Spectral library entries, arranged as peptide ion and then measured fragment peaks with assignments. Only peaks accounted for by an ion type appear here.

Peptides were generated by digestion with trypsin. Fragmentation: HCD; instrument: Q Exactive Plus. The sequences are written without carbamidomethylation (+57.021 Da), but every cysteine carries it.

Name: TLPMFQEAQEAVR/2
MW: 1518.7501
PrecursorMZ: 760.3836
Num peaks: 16
101.072 19 immonium Q
120.081 31 immonium F
175.119 38 y1
187.145 100 a2
201.106 65 internal-PM-CO
215.139 17 b2
229.101 54 internal-PM
276.134 24 internal-FQ
345.224 14 y3
376.169 23 internal-PMF
673.362 17 y6
802.395 17 y7
930.453 28 y8
1077.533 55 y9
1208.562 23 y10
1305.625 19 y11
ID confidence: secure, 99%

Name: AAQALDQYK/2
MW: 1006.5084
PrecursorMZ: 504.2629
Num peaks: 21
101.072 100 immonium Q
115.087 81 a2
125.071 5 b2-H2O
129.103 90 y1-H2O
130.087 43 y1-NH3
136.076 66 immonium Y
143.082 50 b2
147.113 70 y1
271.140 20 b3
292.162 5 y2-H2O
310.176 26 y2
342.180 6 b4
357.180 10 internal-LDQ
420.222 8 y3-H2O
421.205 14 y3-NH3
428.215 6 internal-QALD
438.235 10 y3
553.263 27 y4
666.348 22 y5
737.385 30 y6
848.415 14 y7-NH3
ID confidence: secure, 99%